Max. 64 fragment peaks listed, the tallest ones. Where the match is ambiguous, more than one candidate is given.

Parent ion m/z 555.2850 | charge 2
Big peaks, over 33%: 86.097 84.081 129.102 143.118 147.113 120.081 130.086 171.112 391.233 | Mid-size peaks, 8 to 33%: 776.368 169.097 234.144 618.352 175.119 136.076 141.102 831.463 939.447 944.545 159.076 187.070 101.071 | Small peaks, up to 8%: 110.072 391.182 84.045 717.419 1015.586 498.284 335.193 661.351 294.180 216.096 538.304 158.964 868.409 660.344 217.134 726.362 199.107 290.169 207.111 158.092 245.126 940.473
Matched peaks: y1 +K = 147.113, y2 +F = 294.180, y3 +P = 391.233, y4 +F = 538.304, y7 +DSQ = 868.409, y8 +A = 939.447, b2 +VA = 171.112, y1-H2O = 129.102, y1-NH3 = 130.086, a2 = 143.118, Imm-Q-NH3 = 84.045, Imm-K-NH3 = 84.081, Imm-Q = 101.071, Imm-F = 120.081
Top hit: VAADSQFPFK (99%)
Modifications: none | Molecular formula: C52H76N12O15 | Bond coverage: 6 of 9 | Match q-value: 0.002 | Protein match: Protein RETICULATA-RELATED 2, chloroplastic (RER2, Q9C9Z3) | Residues: 109-118 | Organism: Arabidopsis thaliana

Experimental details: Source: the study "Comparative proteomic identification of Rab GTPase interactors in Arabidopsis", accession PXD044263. The sample was sourced from Arabidopsis thaliana. The study sought candidate interactors of post-Golgi Rab GTPases in Arabidopsis roots. GFP-tagged RAB-A5c, RAB-A2a and RAB-G3f were pulled down with anti-GFP beads from crosslinked microsomes, with untagged wild-type Col-0 plants as control, about three replicates per line. Interactor lists were ranked by comparing the proteomes. Digestion was done with trypsin. The experiment used Q Exactive as its mass spectrometer.